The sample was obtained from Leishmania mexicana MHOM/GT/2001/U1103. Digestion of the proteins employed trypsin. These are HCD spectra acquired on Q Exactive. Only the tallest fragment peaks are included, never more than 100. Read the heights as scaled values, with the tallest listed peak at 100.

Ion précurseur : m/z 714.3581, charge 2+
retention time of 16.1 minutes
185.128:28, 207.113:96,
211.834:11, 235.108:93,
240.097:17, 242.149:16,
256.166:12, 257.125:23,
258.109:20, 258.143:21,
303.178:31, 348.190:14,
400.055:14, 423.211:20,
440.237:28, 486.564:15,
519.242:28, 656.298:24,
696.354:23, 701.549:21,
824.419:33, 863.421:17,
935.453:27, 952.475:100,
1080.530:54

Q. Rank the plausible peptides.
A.
1. AYLQQQQQHQR (very high, 99%)

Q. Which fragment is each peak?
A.
y7	952.475
a2	207.113
b2	235.108
y8	1080.530
y6	824.419
y2	303.178
y3	440.237
y7-NH3	935.453
internal QQ	257.125
y5	696.354
y3-NH3	423.211
internal LQ	242.149
b3	348.190